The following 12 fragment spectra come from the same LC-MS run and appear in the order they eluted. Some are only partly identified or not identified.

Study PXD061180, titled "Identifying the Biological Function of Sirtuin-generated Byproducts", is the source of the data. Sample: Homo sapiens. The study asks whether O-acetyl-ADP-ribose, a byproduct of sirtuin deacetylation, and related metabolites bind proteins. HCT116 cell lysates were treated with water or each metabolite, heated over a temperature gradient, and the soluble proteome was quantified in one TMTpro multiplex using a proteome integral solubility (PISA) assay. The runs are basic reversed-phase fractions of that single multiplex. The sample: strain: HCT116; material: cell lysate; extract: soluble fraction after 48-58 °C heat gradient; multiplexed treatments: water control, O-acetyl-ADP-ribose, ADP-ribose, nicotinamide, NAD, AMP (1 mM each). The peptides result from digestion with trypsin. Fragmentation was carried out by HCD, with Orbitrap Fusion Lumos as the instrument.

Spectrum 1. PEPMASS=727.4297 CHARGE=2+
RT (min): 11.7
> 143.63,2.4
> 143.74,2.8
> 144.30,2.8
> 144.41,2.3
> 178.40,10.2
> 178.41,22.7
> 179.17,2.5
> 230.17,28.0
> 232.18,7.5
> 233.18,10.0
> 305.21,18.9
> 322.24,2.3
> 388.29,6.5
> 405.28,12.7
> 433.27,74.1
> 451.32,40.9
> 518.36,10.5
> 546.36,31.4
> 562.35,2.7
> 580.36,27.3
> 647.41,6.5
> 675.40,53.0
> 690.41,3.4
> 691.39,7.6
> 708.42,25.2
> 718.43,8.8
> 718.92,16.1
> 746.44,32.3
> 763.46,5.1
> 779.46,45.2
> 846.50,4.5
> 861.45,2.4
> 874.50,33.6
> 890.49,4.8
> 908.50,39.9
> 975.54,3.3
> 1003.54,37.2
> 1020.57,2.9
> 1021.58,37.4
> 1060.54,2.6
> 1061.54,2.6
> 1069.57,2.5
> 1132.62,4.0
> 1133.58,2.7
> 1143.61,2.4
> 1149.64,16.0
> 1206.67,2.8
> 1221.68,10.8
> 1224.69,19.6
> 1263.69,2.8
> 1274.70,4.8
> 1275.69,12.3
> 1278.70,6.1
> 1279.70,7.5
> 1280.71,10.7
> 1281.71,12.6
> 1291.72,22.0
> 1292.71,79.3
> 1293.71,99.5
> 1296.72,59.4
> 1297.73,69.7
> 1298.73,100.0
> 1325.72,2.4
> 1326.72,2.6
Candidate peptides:
  [TMTpro]-QIEAQEK[TMTpro]: 99%
Peak labels: 305.21 cleaved tag; 405.28 a1; 433.27 b1; 451.32 y1; 518.36 a2; 546.36 b2; 562.35 y2-H2O; 580.36 y2; 647.41 a3; 675.40 b3; 690.41 y3-H2O; 691.39 y3-NH3; 708.42 y3; 718.43 parent-H2O^2; 718.92 parent-NH3^2; 746.44 b4; 779.46 y4; 846.50 a5; 874.50 b5; 890.49 y5-H2O; 908.50 y5; 975.54 a6; 1003.54 b6; 1021.58 y6

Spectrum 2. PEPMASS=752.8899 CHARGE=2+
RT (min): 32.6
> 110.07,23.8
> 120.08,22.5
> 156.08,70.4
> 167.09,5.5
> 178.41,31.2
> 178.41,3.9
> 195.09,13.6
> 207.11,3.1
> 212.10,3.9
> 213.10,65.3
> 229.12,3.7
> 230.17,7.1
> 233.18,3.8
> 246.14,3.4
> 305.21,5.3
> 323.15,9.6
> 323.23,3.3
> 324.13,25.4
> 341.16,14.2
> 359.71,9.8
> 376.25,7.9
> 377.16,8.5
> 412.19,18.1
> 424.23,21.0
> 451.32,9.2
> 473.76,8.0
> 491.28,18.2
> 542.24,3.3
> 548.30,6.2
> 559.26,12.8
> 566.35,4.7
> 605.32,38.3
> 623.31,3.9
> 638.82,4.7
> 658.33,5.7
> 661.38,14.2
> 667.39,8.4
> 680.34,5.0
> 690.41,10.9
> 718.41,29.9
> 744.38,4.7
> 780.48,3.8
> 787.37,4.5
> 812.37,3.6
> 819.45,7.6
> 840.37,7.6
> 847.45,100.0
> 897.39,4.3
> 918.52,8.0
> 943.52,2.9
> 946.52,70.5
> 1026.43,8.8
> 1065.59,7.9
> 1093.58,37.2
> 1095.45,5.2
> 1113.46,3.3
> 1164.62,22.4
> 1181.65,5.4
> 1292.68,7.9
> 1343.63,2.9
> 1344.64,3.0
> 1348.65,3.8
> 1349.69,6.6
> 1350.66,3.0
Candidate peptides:
  [TMTpro]-ADNIEVFAQGH: 99%
Peak labels: 110.07 imm H; 120.08 imm F; 156.08 y1; 195.09 y2-H2O; 213.10 y2; 229.12 internal-EV; 305.21 cleaved tag; 323.15 y3-H2O; 324.13 y3-NH3; 341.16 y3; 376.25 b1; 412.19 y4; 491.28 b2; 542.24 y5-NH3; 559.26 y5; 605.32 b3; 658.33 y6; 690.41 a4; 718.41 b4; 744.38 parent-NH3^2; 787.37 y7; 819.45 a5; 847.45 b5; 918.52 a6; 946.52 b6; 1065.59 a7; 1093.58 b7; 1164.62 b8; 1292.68 b9; 1349.69 b10

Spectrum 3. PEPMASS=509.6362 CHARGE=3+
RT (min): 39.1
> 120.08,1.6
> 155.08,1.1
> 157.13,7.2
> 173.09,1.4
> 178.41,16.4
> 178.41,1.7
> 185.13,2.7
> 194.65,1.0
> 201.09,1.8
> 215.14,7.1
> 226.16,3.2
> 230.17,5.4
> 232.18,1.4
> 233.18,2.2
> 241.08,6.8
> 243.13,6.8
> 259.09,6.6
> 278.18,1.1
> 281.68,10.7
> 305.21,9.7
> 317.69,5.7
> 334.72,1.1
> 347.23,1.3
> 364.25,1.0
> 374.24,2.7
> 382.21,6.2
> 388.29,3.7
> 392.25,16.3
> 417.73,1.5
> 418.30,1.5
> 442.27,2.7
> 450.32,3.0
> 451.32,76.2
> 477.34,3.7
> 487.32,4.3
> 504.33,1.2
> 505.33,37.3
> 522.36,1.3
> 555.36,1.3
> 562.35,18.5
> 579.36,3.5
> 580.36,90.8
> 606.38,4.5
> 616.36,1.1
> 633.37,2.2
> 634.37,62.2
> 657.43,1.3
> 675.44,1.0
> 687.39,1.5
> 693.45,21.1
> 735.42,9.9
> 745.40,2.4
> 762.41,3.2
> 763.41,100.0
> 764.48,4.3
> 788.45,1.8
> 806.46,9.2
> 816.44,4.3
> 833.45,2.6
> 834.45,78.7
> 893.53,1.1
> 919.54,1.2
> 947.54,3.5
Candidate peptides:
  [TMTpro]-SLEEALEK[TMTpro]: 99%
Peak labels: 157.13 internal-AL-CO; 173.09 internal-EA-CO; 185.13 internal-AL; 201.09 internal-EA; 215.14 internal-LE-CO; 226.16 y1^2; 241.08 internal-EE-H2O; 243.13 internal-LE; 259.09 internal-EE; 281.68 y2-H2O^2; 305.21 cleaved tag; 347.23 y3^2; 364.25 a1; 374.24 y4-NH3^2; 392.25 b1; 451.32 y1; 477.34 a2; 487.32 b2-H2O; 505.33 b2; 562.35 y2-H2O; 580.36 y2; 606.38 a3; 616.36 b3-H2O; 634.37 b3; 675.44 y3-H2O; 693.45 y3; 735.42 a4; 745.40 b4-H2O; 763.41 b4; 764.48 y4; 806.46 a5; 816.44 b5-H2O; 834.45 b5; 893.53 y5; 919.54 a6; 947.54 b6

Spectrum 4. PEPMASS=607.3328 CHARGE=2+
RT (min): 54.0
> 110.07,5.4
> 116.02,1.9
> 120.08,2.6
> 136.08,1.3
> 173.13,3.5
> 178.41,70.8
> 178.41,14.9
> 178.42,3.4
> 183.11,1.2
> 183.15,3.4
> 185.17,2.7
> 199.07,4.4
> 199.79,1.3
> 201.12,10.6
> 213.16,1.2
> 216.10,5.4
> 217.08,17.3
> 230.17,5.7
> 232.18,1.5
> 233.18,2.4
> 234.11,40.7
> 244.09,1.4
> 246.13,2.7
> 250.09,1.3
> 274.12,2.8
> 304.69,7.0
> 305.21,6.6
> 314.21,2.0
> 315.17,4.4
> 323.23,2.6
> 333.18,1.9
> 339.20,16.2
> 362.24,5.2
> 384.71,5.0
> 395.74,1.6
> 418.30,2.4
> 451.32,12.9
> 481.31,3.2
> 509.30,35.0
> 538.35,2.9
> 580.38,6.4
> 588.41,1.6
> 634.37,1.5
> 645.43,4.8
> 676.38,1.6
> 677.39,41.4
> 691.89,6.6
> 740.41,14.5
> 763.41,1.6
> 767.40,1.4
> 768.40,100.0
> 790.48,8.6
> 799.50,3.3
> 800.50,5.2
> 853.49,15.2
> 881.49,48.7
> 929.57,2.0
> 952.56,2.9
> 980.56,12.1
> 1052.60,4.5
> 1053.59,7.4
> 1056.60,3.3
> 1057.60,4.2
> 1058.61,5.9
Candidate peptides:
  [TMTpro]-GFVC[Carbamidomethyl]IVTN: 98%
Peak labels: 120.08 imm F; 173.13 internal-VT-CO; 183.11 internal-VT-H2O; 185.17 internal-IV-CO; 201.12 internal-VT; 213.16 internal-IV; 216.10 y2-H2O; 217.08 y2-NH3; 234.11 y2; 246.13 internal-C[Carbamidomethyl]I-CO; 274.12 internal-C[Carbamidomethyl]I; 305.21 cleaved tag; 314.21 internal-IVT; 315.17 y3-H2O; 333.18 y3; 362.24 b1; 481.31 a2; 509.30 b2; 580.38 a3; 740.41 a4; 768.40 b4; 853.49 a5; 881.49 b5; 952.56 a6; 980.56 b6

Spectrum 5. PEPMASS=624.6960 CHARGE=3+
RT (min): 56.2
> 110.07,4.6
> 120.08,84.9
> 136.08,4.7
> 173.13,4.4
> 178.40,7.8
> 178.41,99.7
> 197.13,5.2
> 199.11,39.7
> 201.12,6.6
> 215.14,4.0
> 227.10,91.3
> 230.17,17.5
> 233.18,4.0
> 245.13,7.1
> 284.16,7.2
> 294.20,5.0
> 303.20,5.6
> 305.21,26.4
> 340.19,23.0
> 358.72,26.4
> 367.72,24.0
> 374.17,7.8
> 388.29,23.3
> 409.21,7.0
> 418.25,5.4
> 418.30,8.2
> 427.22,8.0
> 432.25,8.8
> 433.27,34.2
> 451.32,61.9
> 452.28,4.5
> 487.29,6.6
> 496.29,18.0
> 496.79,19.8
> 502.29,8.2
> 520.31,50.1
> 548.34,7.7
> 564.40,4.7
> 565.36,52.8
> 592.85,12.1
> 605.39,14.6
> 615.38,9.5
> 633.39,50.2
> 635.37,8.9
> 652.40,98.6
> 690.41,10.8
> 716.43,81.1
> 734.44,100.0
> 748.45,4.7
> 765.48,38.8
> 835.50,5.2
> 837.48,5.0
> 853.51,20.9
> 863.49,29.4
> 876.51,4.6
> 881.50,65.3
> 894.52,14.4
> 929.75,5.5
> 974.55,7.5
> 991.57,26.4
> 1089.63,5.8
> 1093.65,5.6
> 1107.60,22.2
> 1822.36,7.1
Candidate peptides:
  [TMTpro]-QSITFPELSNK[TMTpro]: 99%
Peak labels: 120.08 imm F; 173.13 internal-SI-CO; 197.13 internal-IT-H2O; 199.11 internal-PE-CO; 201.12 internal-SI; 215.14 internal-IT; 227.10 internal-PE; 245.13 internal-FP; 305.21 cleaved tag; 340.19 internal-PEL; 374.17 internal-FPE; 427.22 internal-PELS; 433.27 b1; 451.32 y1; 487.29 y6-H2O^2; 496.29 y6^2; 496.79 y6^2 M+1; 502.29 b2-H2O; 520.31 b2; 548.34 y2-NH3; 565.36 y2; 605.39 a3; 615.38 b3-H2O; 633.39 b3; 635.37 y3-NH3; 652.40 y3; 716.43 b4-H2O; 734.44 b4; 748.45 y4-NH3; 765.48 y4; 853.51 a5; 863.49 b5-H2O; 876.51 y5-H2O; 881.50 b5; 894.52 y5; 974.55 y6-NH3; 991.57 y6; 1107.60 b7

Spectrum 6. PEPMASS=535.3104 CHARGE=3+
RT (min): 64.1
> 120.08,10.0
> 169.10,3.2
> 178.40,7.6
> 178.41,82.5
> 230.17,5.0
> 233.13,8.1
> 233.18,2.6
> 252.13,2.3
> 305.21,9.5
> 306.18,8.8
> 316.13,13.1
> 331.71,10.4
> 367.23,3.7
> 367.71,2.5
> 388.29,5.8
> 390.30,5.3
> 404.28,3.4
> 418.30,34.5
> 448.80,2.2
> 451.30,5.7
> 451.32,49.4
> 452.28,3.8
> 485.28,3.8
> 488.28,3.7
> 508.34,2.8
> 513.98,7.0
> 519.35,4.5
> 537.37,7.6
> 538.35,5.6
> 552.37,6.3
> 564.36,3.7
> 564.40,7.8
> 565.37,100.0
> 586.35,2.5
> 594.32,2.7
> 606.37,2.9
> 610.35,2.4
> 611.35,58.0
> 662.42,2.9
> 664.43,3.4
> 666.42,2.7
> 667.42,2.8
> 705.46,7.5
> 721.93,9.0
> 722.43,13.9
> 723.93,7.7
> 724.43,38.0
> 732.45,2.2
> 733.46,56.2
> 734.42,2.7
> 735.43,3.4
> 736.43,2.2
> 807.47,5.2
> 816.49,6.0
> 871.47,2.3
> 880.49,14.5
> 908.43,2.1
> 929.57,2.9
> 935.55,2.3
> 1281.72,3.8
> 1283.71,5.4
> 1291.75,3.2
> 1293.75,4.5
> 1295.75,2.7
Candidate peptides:
  [TMTpro]-LFPAM[Oxidation]LC[Carbamidomethyl]K[TMTpro]: 99%
Peak labels: 120.08 imm F; 169.10 internal-PA; 305.21 cleaved tag; 306.18 y2^2; 316.13 internal-PAM[Oxidation]; 390.30 a1; 418.30 b1; 451.32 y1; 513.98 parent-CH4SO^3; 537.37 a2; 565.37 b2; 594.32 y2-NH3; 611.35 y2; 662.42 b3; 705.46 a4; 724.43 y3; 733.46 b4; 807.47 y4-CH4SO; 816.49 b5-CH4SO; 871.47 y4; 880.49 b5; 929.57 b6-CH4SO

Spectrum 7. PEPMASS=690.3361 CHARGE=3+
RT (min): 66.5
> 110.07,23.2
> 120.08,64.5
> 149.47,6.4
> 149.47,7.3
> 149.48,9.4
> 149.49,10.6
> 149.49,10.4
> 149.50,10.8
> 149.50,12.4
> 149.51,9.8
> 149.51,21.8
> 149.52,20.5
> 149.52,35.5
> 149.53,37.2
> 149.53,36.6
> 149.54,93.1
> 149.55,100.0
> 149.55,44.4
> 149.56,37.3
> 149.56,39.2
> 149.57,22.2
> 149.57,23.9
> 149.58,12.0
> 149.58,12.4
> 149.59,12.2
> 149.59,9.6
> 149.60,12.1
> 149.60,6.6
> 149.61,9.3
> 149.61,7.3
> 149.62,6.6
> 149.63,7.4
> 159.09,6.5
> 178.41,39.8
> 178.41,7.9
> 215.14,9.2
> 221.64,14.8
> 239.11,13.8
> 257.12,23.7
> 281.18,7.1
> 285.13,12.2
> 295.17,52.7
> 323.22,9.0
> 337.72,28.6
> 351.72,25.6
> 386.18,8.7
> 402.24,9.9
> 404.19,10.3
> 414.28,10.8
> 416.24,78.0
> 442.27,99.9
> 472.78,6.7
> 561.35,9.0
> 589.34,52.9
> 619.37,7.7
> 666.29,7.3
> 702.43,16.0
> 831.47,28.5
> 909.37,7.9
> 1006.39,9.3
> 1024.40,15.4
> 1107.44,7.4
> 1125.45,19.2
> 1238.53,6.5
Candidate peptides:
  [TMTpro]-HFIEITDDQFDFHT: 99%
Peak labels: 110.07 imm H; 120.08 imm F; 215.14 internal-IT; 221.64 b1^2; 239.11 y2-H2O; 257.12 y2; 285.13 internal-FH; 295.17 b2^2; 351.72 b3^2; 386.18 y3-H2O; 404.19 y3; 414.28 a1; 416.24 b4^2; 442.27 b1; 472.78 b5^2; 561.35 a2; 589.34 b2; 666.29 y5; 702.43 b3; 831.47 b4; 909.37 y7; 1006.39 y8-H2O; 1024.40 y8; 1107.44 y9-H2O; 1125.45 y9; 1238.53 y10

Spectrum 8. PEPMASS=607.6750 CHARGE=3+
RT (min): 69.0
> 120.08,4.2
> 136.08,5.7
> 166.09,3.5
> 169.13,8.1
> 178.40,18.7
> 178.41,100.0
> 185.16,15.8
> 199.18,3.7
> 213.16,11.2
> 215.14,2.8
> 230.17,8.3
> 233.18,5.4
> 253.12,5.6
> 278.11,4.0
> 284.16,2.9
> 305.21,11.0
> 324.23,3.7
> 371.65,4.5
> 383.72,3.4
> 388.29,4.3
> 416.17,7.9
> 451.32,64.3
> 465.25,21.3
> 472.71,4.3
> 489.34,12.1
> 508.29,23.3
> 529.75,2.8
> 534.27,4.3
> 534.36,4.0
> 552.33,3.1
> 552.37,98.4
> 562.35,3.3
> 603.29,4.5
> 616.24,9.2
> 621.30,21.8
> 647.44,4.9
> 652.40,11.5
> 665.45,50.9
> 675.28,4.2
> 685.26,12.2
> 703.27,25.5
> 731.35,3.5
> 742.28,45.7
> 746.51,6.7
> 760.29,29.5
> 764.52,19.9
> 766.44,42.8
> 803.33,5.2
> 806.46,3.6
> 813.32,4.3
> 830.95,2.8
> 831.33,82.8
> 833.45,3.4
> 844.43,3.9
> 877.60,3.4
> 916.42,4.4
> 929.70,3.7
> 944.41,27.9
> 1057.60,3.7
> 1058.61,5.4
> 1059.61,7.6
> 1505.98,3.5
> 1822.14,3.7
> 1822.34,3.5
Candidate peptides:
  [TMTpro]-C[Carbamidomethyl]C[Trioxidation]SGAIIVLTK[TMTpro]: 90%
Peak labels: 185.16 internal-IV-CO; 213.16 internal-IV; 215.14 internal-LT; 305.21 cleaved tag; 324.23 y3-H2O^2; 451.32 y1; 465.25 b1; 534.36 y2-H2O; 552.37 y2; 616.24 b2; 647.44 y3-H2O; 665.45 y3; 675.28 a3; 685.26 b3-H2O; 703.27 b3; 742.28 b4-H2O; 746.51 y4-H2O; 760.29 b4; 764.52 y4; 803.33 a5; 813.32 b5-H2O; 831.33 b5; 877.60 y5; 916.42 a6; 944.41 b6

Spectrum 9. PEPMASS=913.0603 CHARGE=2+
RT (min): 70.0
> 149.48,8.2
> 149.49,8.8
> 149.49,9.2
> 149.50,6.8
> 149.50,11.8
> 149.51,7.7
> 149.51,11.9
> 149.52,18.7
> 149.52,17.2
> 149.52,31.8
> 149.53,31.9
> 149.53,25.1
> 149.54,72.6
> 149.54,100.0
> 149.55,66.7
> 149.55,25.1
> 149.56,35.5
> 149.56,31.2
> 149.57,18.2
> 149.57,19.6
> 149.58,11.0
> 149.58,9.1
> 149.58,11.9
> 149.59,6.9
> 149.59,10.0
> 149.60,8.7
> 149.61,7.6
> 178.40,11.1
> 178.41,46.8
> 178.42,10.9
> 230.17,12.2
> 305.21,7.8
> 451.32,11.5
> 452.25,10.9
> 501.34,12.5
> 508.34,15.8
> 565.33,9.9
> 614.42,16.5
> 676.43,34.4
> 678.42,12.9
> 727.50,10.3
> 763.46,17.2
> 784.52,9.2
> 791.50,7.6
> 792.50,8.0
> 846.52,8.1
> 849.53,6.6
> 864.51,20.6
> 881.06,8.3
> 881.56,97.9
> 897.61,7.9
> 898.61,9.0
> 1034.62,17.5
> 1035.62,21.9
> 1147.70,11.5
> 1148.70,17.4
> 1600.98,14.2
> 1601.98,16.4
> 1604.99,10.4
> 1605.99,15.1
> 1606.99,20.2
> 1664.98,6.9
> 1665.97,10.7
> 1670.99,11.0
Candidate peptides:
  [TMTpro]-M[Oxidation]LILGITSPAGK[TMTpro]: 90%
Peak labels: 305.21 cleaved tag; 451.32 y1; 452.25 b1; 501.34 b2-CH4SO; 508.34 y2; 565.33 b2; 614.42 b3-CH4SO; 676.43 y4; 678.42 b3; 727.50 b4-CH4SO; 763.46 y5; 784.52 b5-CH4SO; 791.50 b4; 864.51 y6; 881.06 parent-CH4SO^2; 897.61 b6-CH4SO; 898.61 b6-CH4SO M+1; 1034.62 y8; 1035.62 y8 M+1; 1147.70 y9

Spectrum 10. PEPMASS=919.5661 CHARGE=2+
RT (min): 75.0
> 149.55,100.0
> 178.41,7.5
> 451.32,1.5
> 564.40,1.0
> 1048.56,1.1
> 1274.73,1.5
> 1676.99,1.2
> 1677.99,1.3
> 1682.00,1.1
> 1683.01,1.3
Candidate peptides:
  [TMTpro]-QGQSELTLLLK[TMTpro]: 90%
Peak labels: 451.32 y1; 564.40 y2; 1048.56 b7; 1274.73 b9

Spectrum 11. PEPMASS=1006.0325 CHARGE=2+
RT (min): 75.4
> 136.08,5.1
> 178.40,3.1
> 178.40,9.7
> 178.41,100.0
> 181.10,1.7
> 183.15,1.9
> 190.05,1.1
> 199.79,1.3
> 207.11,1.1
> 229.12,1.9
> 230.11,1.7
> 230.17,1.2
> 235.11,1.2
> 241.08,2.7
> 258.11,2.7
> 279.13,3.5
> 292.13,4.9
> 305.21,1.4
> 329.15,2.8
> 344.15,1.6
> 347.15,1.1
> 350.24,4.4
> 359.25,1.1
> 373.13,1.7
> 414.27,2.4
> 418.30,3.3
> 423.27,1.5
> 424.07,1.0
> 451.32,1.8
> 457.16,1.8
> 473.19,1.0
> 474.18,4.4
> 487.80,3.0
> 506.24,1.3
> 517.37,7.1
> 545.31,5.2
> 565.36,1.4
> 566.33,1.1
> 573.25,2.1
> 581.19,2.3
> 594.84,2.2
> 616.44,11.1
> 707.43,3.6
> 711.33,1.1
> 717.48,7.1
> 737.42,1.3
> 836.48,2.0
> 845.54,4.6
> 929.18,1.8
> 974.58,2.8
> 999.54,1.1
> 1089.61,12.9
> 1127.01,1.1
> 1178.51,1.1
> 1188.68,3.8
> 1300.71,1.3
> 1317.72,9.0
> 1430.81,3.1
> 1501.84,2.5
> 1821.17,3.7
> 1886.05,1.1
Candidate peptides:
  [TMTpro]-LVVTQEDVELAYQEA: 99%
Peak labels: 136.08 imm Y; 305.21 cleaved tag; 329.15 y3-H2O; 344.15 internal-EDV; 347.15 y3; 373.13 internal-QED; 418.30 b1; 473.19 internal-EDVE; 474.18 internal-TQED; 517.37 b2; 616.44 b3; 717.48 b4; 845.54 b5; 974.58 b6; 1089.61 b7; 1188.68 b8; 1300.71 b9-NH3; 1317.72 b9; 1430.81 b10; 1501.84 b11

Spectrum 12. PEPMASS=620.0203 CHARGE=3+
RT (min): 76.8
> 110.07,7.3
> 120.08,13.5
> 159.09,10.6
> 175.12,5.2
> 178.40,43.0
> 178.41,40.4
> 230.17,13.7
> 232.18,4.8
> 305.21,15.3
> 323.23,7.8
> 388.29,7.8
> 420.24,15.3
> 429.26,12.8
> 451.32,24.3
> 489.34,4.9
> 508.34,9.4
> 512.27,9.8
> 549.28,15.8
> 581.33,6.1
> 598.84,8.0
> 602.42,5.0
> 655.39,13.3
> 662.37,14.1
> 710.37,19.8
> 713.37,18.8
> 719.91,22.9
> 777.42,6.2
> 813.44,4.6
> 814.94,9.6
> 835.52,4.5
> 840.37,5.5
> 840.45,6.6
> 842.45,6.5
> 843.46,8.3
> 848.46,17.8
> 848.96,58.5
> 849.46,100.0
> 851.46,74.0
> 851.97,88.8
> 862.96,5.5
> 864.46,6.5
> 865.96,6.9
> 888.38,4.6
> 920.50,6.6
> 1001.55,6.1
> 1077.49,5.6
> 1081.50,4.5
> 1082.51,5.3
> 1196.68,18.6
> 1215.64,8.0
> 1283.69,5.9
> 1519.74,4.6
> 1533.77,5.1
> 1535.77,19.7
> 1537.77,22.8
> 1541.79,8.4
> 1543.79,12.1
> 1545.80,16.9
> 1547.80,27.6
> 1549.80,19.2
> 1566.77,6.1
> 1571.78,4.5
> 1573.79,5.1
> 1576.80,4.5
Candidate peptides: unassigned